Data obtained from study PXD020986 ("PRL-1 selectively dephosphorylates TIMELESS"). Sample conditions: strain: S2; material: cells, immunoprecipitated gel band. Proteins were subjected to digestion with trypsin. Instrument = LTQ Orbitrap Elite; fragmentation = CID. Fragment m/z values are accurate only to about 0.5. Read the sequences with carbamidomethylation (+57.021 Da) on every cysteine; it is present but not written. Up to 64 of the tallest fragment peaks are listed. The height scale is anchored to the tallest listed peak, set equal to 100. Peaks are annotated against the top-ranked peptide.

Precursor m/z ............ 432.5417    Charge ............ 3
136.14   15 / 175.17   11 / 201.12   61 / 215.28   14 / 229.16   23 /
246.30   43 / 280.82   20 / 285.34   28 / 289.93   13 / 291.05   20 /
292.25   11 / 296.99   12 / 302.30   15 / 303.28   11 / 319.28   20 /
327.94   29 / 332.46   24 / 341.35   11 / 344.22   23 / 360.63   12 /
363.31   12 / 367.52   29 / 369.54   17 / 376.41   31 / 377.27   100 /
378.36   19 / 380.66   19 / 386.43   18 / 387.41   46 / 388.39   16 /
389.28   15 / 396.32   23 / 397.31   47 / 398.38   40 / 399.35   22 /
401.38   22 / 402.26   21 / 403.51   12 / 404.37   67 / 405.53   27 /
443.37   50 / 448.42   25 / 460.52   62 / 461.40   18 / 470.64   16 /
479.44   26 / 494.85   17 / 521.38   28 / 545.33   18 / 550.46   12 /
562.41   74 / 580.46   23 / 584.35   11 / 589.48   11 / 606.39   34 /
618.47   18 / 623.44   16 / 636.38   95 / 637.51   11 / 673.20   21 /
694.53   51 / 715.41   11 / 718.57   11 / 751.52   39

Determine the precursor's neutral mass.
First m/z − 1.00728, then × 3: 1294.603 Da.

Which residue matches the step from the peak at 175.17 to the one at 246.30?
Between the peaks lies a gap of 71.13, matching alanine (A), for which the residue mass is 71.04.

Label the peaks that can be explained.
175.17 y1 +R | 246.30 y2 +A | 377.27 y3 +M | 448.42 y4 +A | 562.41 y5 +N | 584.35 y10 2+ | 443.37 b4 | 606.39 b5 +Y | 460.52 b8 2+ +QNA | 136.14 Imm-Y | 378.36 y3 M+1

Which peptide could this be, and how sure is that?
- KGQEYQNAMAR (confidence 0.99)

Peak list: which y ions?
y1, y2, y3, y4, y5 and y10.